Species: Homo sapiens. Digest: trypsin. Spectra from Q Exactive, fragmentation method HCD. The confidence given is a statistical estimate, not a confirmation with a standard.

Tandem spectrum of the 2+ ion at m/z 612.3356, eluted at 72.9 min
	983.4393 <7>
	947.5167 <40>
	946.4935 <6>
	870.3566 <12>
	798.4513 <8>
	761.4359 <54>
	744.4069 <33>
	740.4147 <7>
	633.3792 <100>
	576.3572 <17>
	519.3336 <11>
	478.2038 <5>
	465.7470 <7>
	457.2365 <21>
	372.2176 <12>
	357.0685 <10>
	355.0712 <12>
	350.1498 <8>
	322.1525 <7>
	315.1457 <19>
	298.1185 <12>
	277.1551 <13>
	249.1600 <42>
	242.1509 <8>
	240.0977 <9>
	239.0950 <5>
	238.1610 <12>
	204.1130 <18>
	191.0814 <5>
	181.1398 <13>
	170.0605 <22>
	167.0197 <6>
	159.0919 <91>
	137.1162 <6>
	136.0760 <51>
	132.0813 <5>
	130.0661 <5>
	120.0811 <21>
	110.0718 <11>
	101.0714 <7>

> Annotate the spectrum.
imm Q (101.0714), imm Y (136.0760), imm W (159.0919), y1 (181.1398), y2 (238.1610), int ALG (242.1509), a2 (249.1600), b2 (277.1551), int WQ (315.1457), int YW (350.1498), y9-NH3 2+ (465.7470), y5 (519.3336), y6 (576.3572), y7 (633.3792), y8-NH3 (744.4069), y8 (761.4359), y9 (947.5167)

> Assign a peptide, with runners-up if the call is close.
LYWQGGPALGR[+6.0201] (confidence 0.99)

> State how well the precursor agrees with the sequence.
The error is +1.0 ppm, given a calculated m/z of 612.3350.

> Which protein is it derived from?
CD70 antigen (CD70, P32970), residues 73 to 83.

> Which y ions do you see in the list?
y1, y2, y5, y6, y7, y8 and y9.